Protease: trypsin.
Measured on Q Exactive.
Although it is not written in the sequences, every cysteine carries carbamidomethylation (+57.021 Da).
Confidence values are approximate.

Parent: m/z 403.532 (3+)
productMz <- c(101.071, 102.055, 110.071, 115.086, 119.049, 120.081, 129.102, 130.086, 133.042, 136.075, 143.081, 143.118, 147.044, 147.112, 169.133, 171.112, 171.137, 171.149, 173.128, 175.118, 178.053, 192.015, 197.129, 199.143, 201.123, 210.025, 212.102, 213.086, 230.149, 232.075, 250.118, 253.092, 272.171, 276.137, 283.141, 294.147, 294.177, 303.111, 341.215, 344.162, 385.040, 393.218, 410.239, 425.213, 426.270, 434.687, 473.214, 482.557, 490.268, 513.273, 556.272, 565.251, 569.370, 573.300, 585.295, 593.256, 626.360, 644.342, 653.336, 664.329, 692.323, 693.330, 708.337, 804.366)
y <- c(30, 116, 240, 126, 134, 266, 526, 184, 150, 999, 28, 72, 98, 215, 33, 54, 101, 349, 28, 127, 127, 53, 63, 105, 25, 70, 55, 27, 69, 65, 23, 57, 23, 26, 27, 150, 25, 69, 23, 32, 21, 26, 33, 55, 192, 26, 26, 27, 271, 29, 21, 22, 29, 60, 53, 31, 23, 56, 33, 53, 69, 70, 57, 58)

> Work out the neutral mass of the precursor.
1207.574 Da, where the mass equals 3 times (m/z − 1.00728).

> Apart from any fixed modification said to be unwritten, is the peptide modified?
Yep: oxidation on M7 and oxidation on M10.

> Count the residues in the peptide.
Length: 11 residues.

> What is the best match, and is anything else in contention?
VVAACAM(+15.99)PVM(+15.99)K
Match probability: 0.99

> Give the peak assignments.
129.102 = y(1)-H2O, 171.149 = a(2), 490.268 = y(4), 147.112 = y(1), 426.270 = y(4)-CH4SO, 130.086 = y(1)-NH3, 133.042 = imm. C(cam), 294.147 = y(2), 199.143 = b(2), 230.149 = y(2)-CH4SO, 303.111 = internal AAC, 573.300 = y(5)-CH4SO, 804.366 = y(7)-CH4SO, 708.337 = y(6), 644.342 = y(6)-CH4SO, 344.162 = internal M(+15.99)PV, 434.687 = y(7)^2, 276.137 = y(2)-H2O, 393.218 = y(3), 341.215 = b(4)

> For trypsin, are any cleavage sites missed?
It has none.

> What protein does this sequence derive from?
NADH-ubiquinone oxidoreductase 75 kDa subunit, mitochondrial (NDUFS1, P28331, Homo sapiens), residues 88 to 98; number of other genes with the same peptide: 1.